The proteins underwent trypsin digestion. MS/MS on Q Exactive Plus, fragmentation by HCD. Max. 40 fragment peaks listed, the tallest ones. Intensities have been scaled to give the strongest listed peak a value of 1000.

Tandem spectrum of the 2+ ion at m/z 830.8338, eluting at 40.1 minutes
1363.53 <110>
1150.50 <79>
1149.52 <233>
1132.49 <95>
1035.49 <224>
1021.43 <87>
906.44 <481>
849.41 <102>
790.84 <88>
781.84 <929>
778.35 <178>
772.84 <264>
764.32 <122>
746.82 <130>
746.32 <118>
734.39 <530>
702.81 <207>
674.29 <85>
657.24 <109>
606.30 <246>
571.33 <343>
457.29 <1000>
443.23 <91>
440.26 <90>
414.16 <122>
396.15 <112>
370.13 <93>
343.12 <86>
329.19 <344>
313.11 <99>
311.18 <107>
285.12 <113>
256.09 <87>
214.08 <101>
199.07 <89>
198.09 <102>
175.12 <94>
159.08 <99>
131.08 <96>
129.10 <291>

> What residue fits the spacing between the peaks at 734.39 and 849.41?
The observed gap, 115.02, agrees with the residue mass of aspartate (D), 115.03.

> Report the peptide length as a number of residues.
Residues: 15.

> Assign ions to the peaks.
457.29 y4, 571.33 y5, 734.39 y6, 849.41 y7, 906.44 y8, 1035.49 y9, 1149.52 y10, 159.08 b2, 129.10 y1-H2O, 440.26 y4-NH3, 1132.49 y10-NH3, 674.29 y12-H3PO4^2, 702.81 y13-H3PO4^2, 746.32 y14-H3PO4^2, 198.09 b3-H2O, 285.12 b4-H3PO4, 414.16 b5-H3PO4, 657.24 b7-H3PO4, 131.08 a2, 781.84 prec-H3PO4^2, 311.18 int. PGR, 746.82 y14-H3PO4^2 iso1

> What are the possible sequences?
ASGS[Phospho]ENEGDYNPGRK (prob. 99%)

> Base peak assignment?
m/z: 457.29 | Ion: y4 | Description: the last 4 residues (PGRK), charge 1+

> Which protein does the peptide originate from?
DNA topoisomerase 2-beta (TOP2B, Q02880), residues 1549 to 1563.

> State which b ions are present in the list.
b2.